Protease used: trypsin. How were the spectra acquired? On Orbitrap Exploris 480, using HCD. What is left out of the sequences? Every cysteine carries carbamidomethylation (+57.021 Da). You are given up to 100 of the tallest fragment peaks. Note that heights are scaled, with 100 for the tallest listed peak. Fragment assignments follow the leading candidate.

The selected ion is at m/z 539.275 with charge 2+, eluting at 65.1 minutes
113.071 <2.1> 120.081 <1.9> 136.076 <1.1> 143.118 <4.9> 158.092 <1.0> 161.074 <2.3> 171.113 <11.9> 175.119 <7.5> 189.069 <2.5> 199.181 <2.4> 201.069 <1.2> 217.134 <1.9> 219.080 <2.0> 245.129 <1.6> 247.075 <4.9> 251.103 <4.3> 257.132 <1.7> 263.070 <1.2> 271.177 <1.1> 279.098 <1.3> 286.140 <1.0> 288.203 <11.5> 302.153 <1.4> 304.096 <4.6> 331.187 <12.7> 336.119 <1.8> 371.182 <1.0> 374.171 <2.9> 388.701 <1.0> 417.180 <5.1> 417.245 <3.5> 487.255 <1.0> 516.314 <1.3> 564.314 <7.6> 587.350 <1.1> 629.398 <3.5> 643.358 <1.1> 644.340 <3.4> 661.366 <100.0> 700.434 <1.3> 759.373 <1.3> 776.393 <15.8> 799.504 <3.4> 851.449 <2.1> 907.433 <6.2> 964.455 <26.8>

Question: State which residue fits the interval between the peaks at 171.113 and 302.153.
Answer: The distance between the peaks is 131.040, which fits the residue mass of methionine (M), 131.040.

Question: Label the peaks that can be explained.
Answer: y1 +R (175.119); y2 +L (288.203); y3 +E (417.245); y4 +F (564.314); y5 +P (661.366); y5²⁺ (331.187); y6 +D (776.393); y6²⁺ (388.701); y7 +M (907.433); y8 +G (964.455); b2 +LG (171.113); b3 +M (302.153); b4 +D (417.180); y1-NH3 (158.092); y2-NH3 (271.177); y5-H2O (643.358); y5-NH3 (644.340); y6-NH3 (759.373); a2 (143.118); internal GM-CO (161.074); internal GM (189.069); internal PF-CO (217.134); internal MD-CO (219.080); internal PF (245.129); internal MD (247.075); internal GMD (304.096); internal PFE (374.171); internal PFEL (487.255); F immonium (120.081)

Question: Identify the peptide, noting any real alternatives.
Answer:
1) LGMDPFELR (99%)

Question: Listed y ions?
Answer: y1, y2, y3, y4, y5, y6, y7 and y8.

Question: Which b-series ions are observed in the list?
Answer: b2, b3 and b4.